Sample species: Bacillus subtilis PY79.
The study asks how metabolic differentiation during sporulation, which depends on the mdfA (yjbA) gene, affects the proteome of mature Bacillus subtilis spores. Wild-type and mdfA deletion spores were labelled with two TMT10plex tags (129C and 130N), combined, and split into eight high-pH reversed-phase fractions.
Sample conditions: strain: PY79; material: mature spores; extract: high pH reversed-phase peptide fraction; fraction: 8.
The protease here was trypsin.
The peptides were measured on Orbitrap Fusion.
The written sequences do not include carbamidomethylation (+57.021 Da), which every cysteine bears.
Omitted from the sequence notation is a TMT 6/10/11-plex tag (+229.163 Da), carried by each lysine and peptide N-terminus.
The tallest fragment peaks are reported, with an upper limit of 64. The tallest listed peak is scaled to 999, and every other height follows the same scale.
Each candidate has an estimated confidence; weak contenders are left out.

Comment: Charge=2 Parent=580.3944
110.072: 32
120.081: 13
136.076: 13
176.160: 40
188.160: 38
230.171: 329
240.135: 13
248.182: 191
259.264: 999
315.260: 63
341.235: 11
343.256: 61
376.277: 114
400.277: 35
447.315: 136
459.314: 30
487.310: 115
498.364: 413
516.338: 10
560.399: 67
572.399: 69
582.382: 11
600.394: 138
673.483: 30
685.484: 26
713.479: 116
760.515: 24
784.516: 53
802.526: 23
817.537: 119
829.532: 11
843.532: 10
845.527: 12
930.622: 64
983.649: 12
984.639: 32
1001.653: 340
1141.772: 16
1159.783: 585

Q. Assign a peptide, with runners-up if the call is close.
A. LGSLIAK
Posterior probability: 0.99

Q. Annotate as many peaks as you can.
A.
- 1159.783: parent+
- 230.171: whole tag
- 600.394: b4+
- 447.315: y2+
- 817.537: y6+
- 713.479: b5+
- 487.310: b3+
- 376.277: y1+
- 572.399: a4+
- 560.399: y3+
- 315.260: a1+
- 343.256: b1+
- 784.516: b6+
- 400.277: b2+
- 459.314: a3+
- 673.483: y4+
- 685.484: a5+
- 760.515: y5+
- 582.382: b4-H2O+